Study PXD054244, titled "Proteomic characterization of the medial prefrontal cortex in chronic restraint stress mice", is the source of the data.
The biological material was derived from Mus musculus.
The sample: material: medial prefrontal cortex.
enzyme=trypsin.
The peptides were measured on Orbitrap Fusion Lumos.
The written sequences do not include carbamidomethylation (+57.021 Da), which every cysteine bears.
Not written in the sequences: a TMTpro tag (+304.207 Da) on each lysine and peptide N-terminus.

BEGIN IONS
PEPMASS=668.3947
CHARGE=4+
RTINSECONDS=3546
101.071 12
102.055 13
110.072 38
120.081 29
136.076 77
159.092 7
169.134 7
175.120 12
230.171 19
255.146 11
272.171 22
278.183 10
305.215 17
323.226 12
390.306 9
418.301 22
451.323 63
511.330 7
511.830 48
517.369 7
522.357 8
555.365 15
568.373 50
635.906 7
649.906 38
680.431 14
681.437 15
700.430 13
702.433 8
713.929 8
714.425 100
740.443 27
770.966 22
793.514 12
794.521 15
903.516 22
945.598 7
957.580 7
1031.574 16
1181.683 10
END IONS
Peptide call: KVADLYELVQYAGNIIPR, very strong
Modified residues: only the fixed ones
Error: +3.6 ppm
Explained intensity: 57%
Protein: Vacuolar protein sorting-associated protein 35 (Vps35, Q9EQH3)
Residues: 90-107
Taxon: Mus musculus
Matched peaks:
m/z 101.07: imm Q
m/z 102.06: imm E
m/z 136.08: imm Y
m/z 175.12: y_1
m/z 255.15: y_2-NH3
m/z 272.17: y_2
m/z 305.22: intact tag
m/z 511.83: b_4 2+
m/z 568.37: b_5 2+
m/z 649.91: b_6 2+
m/z 714.43: b_7 2+
m/z 740.44: y_7
m/z 770.97: b_8 2+
m/z 903.52: y_8
m/z 1031.57: y_9